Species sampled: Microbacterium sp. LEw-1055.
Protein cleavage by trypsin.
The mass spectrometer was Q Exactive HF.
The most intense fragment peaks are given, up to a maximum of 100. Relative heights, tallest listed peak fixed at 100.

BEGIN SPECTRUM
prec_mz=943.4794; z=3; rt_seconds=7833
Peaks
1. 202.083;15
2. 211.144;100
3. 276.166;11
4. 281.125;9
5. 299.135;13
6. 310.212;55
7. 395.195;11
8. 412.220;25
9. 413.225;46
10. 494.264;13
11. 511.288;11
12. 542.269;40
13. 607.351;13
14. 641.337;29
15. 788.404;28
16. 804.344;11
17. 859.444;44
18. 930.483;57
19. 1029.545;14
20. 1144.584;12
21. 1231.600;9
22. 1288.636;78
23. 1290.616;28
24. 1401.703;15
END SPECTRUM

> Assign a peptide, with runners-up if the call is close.
NSPLVIGLGEGENFLGSDVAAFVEHTR (99%)

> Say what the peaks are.
211.14 (int(PL)), 1288.64 (y12+), 930.48 (y8+), 310.21 (int(PLV)), 413.23 (y3+), 859.44 (y7+), 542.27 (y4+), 641.34 (y5+), 788.40 (y6+), 412.22 (b4+), 1401.70 (y13+), 202.08 (b2+), 1029.55 (y9+), 494.26 (b5-NH3+), 299.14 (b3+), 607.35 (b6-NH3+), 1144.58 (y10+), 395.20 (b4-NH3+), 276.17 (y2+), 511.29 (b5+), 281.13 (b3-H2O+), 1231.60 (y11+)

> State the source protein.
Glutamine--fructose-6-phosphate aminotransferase [isomerizing] (glmS_1, A0A4Y3QIX3, Microbacterium testaceum), residues 179 to 205 (not unique: other genes encoding it, 1).

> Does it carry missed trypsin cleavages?
No site was missed.

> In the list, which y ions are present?
y2, y3, y4, y5, y6, y7, y8, y9, y10, y11, y12 and y13.

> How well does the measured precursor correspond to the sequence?
m/z calculated: 943.4786. Resulting error: +0.8 ppm.